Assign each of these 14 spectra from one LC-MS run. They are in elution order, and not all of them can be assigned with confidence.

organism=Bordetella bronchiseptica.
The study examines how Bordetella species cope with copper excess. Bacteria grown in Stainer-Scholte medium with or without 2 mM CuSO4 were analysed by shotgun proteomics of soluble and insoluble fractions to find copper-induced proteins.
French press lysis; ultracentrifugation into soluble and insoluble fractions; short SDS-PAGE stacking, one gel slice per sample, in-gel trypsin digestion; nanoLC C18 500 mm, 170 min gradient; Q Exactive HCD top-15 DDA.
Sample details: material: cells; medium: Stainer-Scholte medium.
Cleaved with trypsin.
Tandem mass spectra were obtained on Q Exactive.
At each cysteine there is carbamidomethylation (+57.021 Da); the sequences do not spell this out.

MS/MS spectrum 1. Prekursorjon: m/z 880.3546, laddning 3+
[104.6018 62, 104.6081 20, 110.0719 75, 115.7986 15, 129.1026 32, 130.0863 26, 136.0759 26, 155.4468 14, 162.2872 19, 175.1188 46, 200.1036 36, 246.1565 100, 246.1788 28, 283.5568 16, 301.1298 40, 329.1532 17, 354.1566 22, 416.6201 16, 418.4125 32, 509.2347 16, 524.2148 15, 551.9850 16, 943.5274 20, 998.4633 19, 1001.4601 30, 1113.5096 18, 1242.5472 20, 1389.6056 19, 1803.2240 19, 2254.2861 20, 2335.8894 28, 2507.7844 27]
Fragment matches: nothing assigned
Assignment: no peptide assigned

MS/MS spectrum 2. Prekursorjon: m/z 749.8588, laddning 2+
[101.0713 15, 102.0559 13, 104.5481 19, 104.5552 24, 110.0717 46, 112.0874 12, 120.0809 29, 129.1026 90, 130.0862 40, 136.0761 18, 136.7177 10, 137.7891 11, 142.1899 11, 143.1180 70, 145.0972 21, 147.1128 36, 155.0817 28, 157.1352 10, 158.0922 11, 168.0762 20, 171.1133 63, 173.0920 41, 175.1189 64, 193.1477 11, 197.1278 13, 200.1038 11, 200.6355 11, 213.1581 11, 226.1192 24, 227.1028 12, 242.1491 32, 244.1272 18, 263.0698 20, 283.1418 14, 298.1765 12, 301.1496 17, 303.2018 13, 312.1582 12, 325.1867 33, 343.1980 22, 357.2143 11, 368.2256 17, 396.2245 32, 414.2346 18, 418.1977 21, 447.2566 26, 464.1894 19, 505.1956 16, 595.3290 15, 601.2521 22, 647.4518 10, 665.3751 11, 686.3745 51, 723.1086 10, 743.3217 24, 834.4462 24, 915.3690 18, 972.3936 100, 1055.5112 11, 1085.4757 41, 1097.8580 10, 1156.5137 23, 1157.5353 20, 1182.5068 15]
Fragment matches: nothing assigned
Assignment: no peptide assigned

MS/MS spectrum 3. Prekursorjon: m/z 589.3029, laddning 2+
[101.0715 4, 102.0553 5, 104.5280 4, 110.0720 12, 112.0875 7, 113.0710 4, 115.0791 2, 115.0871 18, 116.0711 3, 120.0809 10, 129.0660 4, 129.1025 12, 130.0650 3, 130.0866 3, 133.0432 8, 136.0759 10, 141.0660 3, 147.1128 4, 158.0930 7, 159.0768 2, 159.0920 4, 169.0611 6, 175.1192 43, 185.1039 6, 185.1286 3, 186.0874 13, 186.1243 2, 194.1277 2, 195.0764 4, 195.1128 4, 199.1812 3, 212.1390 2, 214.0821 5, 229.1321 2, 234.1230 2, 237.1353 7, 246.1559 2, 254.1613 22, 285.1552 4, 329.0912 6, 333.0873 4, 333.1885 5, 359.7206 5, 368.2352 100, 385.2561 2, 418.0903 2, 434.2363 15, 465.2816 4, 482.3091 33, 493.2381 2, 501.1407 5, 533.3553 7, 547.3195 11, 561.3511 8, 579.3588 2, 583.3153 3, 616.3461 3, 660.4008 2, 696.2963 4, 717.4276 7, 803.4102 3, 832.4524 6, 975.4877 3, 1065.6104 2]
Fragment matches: nothing assigned
Assignment: unassigned
A peptide near this m/z would explain some peaks: EGCDGLITSAR, charge 2, m/z 589.78; its peaks: 175.12 [y1+], 246.16 [y2+], 333.19 [y3+], 434.24 [y4+], 547.32 [y5+], 660.40 [y6+], 717.43 [y7+], 832.45 [y8+]

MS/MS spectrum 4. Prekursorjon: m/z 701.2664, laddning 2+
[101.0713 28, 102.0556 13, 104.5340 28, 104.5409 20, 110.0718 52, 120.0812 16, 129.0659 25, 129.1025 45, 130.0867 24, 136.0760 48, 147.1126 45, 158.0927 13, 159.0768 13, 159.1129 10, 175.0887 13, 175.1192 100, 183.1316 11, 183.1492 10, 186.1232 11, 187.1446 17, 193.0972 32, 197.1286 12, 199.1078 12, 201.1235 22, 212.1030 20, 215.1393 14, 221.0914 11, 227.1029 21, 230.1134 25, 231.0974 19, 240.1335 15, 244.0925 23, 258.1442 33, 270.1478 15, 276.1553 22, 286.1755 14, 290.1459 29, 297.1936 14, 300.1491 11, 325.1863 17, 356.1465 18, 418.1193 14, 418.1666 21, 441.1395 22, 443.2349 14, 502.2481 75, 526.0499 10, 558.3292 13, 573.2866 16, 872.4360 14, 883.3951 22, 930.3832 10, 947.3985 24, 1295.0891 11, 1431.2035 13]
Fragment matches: nothing assigned
Assignment: no confident match

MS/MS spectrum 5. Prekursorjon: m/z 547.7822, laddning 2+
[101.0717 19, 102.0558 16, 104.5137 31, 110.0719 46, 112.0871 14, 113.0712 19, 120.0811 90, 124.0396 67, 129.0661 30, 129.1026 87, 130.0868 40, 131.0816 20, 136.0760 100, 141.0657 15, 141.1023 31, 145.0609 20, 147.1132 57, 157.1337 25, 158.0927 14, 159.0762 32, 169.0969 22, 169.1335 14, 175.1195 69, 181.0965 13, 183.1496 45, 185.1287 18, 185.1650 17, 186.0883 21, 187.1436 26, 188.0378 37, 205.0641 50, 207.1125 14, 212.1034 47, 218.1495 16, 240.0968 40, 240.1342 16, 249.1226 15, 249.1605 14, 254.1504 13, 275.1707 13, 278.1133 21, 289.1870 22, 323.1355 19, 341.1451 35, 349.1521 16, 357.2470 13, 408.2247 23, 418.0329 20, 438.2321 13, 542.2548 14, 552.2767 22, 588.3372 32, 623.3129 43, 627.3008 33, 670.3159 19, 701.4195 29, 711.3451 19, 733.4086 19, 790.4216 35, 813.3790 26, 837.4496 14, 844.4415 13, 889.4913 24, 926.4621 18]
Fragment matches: 101.07 [a1+], 129.10 [y1-H2O+], 130.09 [y1-NH3+], 136.08 [immonium Y], 147.11 [y1+], 240.10 [b2-NH3+], 275.17 [y2+], 341.15 [b3-NH3+], 349.15 [internal ANY], 438.23 [y3+], 552.28 [y4+], 623.31 [y5+], 837.45 [y7+]
Assignment: QQTLANYQK isolated at M+1 (85%); alternatively anything else (15%)
Stretches of unproven order: T3-L4

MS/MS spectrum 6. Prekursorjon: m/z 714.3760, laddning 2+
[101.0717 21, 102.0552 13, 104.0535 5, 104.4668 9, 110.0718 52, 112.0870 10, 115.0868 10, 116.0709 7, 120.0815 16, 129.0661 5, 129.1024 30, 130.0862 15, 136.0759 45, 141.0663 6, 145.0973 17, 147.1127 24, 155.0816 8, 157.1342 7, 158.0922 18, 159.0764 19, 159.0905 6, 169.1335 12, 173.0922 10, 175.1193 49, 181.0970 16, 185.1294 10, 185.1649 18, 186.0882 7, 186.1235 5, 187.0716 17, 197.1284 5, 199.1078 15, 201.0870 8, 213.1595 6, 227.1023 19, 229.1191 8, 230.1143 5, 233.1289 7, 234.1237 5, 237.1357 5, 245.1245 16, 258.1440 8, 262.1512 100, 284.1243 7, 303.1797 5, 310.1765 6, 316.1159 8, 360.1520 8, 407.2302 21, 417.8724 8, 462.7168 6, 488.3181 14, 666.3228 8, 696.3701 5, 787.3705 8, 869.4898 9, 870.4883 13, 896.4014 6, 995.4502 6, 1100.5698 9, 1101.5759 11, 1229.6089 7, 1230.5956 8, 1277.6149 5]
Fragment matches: nothing assigned
Assignment: unidentified

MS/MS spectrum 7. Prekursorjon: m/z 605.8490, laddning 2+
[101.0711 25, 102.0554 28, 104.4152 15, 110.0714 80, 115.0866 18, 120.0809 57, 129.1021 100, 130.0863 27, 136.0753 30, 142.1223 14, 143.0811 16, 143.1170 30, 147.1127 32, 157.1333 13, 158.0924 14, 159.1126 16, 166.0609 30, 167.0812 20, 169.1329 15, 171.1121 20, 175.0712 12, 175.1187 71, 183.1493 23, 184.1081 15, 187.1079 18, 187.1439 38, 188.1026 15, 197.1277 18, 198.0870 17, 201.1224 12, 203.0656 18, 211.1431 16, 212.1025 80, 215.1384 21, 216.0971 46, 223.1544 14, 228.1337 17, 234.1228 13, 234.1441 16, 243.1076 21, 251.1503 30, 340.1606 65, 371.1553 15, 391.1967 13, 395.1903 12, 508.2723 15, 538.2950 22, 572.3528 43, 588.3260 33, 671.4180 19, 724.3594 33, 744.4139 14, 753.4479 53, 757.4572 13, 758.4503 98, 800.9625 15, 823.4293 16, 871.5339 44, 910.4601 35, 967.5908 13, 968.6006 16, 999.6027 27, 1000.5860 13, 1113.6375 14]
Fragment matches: nothing assigned
Assignment: unidentified

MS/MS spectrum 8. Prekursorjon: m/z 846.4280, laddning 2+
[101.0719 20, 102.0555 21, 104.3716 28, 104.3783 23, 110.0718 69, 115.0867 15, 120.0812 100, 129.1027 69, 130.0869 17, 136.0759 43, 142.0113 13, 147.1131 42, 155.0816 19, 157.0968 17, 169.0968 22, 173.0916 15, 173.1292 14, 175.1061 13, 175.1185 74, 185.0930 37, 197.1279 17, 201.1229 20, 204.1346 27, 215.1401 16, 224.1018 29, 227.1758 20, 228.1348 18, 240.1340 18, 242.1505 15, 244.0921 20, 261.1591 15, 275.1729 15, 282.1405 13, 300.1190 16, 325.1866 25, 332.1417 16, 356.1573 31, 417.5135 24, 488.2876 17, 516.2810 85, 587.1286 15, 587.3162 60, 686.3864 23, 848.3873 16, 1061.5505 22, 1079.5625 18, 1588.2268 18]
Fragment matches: nothing assigned
Assignment: unidentified

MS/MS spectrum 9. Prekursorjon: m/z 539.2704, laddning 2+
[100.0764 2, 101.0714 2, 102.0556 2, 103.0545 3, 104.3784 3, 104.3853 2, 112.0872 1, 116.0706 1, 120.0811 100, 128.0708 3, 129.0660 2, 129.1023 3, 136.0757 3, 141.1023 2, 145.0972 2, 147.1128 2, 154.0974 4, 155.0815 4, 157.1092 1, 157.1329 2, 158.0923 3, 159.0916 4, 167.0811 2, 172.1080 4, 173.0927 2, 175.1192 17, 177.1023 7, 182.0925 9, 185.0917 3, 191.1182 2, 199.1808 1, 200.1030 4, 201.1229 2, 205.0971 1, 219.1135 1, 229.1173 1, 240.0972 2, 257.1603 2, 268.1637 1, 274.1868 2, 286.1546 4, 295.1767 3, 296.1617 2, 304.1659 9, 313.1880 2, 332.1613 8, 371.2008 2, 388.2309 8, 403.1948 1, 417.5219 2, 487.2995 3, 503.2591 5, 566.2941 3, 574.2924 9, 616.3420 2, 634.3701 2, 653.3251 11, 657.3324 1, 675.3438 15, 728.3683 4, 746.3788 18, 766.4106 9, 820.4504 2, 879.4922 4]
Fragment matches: nothing assigned
Assignment: not identified
A peptide near this m/z would explain some peaks: QAILSYLDR, charge 2, m/z 539.80; its peaks: 175.12 [y1+], 200.10 [b2+], 313.19 [b3+], 566.29 [y4+], 653.33 [y5+], 766.41 [y6+], 879.49 [y7+]

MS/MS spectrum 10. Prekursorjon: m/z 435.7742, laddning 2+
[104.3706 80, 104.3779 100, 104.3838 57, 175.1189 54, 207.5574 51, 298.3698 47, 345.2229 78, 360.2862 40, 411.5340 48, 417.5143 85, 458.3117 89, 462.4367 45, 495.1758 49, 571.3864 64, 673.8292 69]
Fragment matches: 175.12 [y1+], 345.22 [y3+], 458.31 [y4+], 571.39 [y5+]
Assignment: EGILIGLR (90%)
Protein's organism: Bordetella bronchiseptica
Stretches of unproven order: E1-I3, G6-L7

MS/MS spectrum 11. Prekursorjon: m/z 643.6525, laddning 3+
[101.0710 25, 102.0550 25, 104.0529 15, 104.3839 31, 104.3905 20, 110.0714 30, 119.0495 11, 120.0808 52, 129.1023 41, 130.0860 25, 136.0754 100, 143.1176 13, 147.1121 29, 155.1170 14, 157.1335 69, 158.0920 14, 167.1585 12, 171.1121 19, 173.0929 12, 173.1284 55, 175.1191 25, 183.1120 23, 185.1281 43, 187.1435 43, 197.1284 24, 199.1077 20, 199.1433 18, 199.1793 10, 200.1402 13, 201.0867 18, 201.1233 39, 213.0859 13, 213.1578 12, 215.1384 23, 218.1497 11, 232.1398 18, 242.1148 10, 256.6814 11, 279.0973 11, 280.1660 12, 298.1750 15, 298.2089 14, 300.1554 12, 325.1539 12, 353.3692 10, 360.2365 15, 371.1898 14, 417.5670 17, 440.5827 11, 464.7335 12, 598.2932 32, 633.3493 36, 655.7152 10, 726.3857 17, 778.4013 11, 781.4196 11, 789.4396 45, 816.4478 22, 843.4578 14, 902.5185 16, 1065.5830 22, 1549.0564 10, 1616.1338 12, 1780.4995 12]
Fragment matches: 101.07 [immonium Q], 102.06 [immonium E], 104.05 [immonium M], 129.10 [y1-H2O+], 130.09 [y1-NH3+], 136.08 [immonium Y], 147.11 [y1+], 157.13 [a2+], 185.13 [b2+], 360.24 [y3+], 371.19 [b4+], 633.35 [y6+], 789.44 [y8+], 902.52 [y9+], 1065.58 [y10+]
Assignment: LAEGSYDQYLGVAMAGRK (90%)
Protein's organism: Bordetella bronchiseptica
Stretches of unproven order: L1-A2, E3-G4, S5-Q8, G11-V12, A13-A15, G16-R17

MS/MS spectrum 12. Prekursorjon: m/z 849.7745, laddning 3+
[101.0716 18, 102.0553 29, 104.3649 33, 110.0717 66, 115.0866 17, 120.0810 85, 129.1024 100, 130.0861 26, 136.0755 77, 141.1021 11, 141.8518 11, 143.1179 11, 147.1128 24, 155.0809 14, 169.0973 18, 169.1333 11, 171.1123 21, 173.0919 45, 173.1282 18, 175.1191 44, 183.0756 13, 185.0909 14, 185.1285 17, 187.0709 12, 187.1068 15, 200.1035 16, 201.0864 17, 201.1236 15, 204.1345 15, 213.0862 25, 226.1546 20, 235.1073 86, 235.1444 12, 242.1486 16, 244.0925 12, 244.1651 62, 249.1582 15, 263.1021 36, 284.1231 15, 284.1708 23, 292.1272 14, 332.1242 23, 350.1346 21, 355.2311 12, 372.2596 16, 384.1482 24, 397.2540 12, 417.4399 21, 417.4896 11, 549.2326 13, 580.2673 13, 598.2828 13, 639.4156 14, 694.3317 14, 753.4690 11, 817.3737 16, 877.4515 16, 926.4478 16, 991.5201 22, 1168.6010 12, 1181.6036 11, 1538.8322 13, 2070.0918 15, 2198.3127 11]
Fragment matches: nothing assigned
Assignment: unknown

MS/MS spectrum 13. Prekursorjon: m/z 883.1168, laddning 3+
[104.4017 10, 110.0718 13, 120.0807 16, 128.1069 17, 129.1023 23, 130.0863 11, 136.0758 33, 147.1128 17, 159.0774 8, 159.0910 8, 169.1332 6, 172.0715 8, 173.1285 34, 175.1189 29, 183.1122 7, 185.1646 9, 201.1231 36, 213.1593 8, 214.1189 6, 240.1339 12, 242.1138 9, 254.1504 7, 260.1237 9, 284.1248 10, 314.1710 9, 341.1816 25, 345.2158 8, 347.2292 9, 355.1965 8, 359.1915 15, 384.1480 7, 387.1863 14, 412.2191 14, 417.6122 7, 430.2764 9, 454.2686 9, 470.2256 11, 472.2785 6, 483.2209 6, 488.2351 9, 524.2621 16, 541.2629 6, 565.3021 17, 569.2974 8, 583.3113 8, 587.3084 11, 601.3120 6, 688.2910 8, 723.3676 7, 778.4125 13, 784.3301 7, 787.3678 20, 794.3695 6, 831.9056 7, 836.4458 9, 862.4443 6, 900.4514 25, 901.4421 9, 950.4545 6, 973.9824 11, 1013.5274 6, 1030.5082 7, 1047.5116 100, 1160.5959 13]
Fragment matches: nothing assigned
Assignment: unknown

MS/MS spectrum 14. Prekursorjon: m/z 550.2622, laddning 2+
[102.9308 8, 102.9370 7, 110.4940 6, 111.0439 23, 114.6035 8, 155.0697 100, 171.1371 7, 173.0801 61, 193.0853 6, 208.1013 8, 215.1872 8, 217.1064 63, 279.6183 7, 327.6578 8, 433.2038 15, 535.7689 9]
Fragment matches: 433.20 [y3+]
Assignment: AYREFEER (35%); alternatively anything else (65%)